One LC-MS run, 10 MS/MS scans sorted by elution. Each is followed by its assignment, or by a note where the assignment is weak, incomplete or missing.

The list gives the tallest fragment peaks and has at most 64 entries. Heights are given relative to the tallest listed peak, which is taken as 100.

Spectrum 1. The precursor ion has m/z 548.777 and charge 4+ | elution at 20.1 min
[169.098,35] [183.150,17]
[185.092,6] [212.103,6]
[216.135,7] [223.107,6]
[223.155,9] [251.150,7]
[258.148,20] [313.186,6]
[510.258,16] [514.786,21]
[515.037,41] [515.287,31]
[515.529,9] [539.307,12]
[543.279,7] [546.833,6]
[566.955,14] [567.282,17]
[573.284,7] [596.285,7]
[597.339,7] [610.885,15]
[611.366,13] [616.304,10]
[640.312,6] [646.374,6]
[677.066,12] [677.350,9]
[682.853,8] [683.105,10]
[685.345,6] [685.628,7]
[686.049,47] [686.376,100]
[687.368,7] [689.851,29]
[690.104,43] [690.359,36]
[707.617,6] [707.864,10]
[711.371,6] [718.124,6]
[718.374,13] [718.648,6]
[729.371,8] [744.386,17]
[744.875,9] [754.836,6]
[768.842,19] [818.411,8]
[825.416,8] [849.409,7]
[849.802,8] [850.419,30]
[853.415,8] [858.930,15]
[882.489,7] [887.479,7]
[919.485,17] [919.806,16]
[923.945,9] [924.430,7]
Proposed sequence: VGPGPPAQTEAPGTIEFVADPAA (low)
Annotated peaks: 258.148 [y3 +PAA] | 543.279 [y6 +VAD] | 690.359 [y7 +F]

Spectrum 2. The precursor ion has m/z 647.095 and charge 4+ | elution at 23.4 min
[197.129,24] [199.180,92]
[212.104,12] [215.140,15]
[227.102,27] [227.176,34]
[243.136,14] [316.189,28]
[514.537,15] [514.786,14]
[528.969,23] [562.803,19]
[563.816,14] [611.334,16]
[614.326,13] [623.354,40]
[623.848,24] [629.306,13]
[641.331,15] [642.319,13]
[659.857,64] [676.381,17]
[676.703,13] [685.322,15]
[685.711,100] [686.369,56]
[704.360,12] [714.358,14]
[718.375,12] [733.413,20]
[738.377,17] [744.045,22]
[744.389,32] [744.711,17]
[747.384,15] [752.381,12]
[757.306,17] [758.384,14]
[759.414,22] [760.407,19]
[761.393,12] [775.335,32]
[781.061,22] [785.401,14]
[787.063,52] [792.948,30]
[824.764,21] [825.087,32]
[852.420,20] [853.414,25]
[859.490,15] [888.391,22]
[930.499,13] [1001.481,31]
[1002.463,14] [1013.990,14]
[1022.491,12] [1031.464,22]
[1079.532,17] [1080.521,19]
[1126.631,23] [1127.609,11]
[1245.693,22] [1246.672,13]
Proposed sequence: ILESEEKGDPNKPSGFRSVKAPVT (fairly high)
Monoisotopic mass: 2584.3497 Da
Bonds covered: 5 of 23
Protein: PDZ and LIM domain protein 1 (PDLIM1, O00151)
Order not fixed by the main ion series: E3-D9, P10-K12, P13-A21, P22-T24
Annotated peaks: 316.189 [y3 +PVT] | 1245.693 [y12] | 623.354 [y12^2] | 792.948 [y15^2 +PNK] | 528.969 [y15^3] | 787.063 [y22^3] | 824.764 [y23^3 +L] | 227.176 [b2 +IL] | 1001.481 [b9] | 1080.521 [b10-H2O] | 199.180 [a2]

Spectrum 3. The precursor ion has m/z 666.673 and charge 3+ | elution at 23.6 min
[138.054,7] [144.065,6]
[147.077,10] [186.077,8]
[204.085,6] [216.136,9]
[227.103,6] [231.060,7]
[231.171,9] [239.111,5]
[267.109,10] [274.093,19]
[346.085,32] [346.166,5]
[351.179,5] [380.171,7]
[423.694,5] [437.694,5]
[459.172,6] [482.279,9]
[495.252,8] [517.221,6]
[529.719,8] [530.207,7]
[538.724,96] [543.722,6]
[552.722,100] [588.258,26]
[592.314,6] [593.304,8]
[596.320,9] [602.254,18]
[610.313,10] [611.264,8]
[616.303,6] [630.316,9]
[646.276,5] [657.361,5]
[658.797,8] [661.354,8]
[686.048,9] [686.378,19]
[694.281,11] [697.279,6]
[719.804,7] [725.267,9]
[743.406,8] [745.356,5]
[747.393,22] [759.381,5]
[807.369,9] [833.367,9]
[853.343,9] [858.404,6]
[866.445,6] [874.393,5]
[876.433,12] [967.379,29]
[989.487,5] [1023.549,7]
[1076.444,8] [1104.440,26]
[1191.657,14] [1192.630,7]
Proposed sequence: HEGPGSELPAGALYRKTSQ (medium)
Annotated peaks: 147.077 [y1 +Q] | 1023.549 [y9] | 1191.657 [y11 +PA] | 596.320 [y11^2] | 866.445 [y17^2] | 267.109 [b2 +HE] | 694.281 [b7] | 807.369 [b8 +L] | 759.381 [b15-H2O^2] | 239.111 [a2]

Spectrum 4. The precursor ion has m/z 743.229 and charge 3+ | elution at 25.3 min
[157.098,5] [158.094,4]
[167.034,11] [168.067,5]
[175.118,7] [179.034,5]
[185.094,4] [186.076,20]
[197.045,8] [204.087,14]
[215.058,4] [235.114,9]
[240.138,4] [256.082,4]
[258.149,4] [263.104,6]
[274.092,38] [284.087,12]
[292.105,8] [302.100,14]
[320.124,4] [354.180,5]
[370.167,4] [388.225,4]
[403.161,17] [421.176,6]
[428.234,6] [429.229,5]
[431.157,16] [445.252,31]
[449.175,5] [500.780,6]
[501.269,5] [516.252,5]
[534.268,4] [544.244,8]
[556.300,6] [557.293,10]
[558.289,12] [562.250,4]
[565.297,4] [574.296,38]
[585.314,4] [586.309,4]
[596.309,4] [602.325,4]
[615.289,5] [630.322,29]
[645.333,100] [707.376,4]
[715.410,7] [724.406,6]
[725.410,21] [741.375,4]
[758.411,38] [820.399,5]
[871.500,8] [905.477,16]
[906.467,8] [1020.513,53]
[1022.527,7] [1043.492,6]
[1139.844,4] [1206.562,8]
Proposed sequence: no reliable match

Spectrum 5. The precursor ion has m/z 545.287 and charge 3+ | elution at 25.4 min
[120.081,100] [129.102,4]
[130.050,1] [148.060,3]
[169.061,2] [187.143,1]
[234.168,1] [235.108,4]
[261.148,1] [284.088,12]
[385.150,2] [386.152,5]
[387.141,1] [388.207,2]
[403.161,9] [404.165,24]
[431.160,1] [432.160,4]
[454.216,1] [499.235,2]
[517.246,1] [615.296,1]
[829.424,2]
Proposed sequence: unassigned

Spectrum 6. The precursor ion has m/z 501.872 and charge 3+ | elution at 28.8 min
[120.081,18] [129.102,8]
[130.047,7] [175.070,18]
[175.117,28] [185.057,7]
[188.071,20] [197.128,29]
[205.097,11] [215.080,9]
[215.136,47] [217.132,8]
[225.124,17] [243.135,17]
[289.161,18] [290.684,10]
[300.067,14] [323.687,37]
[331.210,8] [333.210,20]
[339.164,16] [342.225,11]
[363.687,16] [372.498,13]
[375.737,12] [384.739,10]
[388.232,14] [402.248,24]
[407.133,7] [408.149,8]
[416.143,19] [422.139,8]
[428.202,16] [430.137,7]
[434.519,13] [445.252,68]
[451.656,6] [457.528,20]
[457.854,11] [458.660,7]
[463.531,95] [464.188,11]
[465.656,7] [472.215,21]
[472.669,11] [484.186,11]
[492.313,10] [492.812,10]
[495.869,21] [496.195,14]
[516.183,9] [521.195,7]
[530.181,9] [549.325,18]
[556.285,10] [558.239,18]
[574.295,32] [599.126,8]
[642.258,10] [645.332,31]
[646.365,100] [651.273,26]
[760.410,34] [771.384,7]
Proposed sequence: no confident match

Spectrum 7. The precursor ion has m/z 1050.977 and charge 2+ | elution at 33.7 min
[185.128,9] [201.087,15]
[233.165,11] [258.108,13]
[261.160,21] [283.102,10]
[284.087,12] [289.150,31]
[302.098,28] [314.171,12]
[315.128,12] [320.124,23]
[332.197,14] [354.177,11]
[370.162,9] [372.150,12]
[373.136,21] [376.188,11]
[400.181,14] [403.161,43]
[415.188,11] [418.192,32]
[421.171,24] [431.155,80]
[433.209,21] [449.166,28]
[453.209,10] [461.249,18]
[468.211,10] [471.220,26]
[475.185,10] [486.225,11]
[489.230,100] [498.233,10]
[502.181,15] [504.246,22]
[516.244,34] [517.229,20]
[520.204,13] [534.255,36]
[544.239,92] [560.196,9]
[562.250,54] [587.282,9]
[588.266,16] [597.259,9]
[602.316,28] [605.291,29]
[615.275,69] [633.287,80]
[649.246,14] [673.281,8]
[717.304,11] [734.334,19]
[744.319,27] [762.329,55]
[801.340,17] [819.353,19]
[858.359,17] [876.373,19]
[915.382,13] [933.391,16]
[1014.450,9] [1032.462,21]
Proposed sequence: no peptide assigned

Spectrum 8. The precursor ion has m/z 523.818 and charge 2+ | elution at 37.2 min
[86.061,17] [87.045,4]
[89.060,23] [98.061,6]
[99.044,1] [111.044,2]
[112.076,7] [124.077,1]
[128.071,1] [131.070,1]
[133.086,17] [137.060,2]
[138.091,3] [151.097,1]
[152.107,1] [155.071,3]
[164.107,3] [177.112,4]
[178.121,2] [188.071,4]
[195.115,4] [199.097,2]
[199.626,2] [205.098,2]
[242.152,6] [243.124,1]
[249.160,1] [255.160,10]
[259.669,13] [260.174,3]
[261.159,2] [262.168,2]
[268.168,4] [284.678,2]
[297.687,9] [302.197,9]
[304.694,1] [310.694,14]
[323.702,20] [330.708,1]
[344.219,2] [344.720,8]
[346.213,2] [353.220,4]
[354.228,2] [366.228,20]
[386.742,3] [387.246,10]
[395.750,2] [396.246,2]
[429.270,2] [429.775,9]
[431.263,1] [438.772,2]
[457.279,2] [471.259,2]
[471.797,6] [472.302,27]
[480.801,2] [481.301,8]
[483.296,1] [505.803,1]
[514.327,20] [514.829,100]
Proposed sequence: no confident match

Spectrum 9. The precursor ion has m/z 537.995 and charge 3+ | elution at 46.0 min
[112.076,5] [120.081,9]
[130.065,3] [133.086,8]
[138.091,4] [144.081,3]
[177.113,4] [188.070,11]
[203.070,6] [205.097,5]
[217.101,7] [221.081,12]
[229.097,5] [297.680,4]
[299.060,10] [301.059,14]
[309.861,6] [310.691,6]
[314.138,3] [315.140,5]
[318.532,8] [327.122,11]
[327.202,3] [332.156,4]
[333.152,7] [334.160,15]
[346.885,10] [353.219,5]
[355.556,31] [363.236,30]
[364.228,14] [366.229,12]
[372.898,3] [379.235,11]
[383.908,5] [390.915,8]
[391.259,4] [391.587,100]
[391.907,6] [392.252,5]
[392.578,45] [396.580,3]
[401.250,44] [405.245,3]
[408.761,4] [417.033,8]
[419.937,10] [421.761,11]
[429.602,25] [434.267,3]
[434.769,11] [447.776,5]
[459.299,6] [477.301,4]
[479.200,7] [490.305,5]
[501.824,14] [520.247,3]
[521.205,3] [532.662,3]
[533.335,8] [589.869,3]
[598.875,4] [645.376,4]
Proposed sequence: not identified

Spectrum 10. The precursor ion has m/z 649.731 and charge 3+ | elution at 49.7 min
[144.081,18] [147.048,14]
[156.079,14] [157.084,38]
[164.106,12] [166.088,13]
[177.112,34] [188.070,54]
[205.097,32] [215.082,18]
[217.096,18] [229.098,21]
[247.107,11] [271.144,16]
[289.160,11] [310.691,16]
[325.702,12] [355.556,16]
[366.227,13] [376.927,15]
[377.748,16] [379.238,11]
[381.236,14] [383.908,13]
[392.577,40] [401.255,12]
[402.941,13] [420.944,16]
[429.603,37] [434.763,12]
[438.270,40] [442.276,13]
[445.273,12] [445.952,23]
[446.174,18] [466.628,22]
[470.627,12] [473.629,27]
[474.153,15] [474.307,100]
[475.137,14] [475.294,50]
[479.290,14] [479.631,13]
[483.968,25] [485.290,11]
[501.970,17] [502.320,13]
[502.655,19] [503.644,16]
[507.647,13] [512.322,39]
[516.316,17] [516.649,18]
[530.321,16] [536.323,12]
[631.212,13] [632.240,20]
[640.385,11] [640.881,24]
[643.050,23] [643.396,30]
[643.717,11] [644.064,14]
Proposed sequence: no peptide assigned

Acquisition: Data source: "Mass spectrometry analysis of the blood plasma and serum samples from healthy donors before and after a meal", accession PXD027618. Species: Homo sapiens. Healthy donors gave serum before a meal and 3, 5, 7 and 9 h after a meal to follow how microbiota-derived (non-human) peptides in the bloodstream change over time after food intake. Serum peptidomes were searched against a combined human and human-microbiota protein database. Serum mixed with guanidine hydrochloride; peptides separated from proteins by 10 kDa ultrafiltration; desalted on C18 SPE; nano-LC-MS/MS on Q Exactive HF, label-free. Recorded for this sample: material: blood serum; clinical group: healthy; extract: endogenous peptides (below 10 kDa ultrafiltrate, C18 desalted). Peptides analyzed as is, no protease digest. Instrument for these spectra: Q Exactive HF.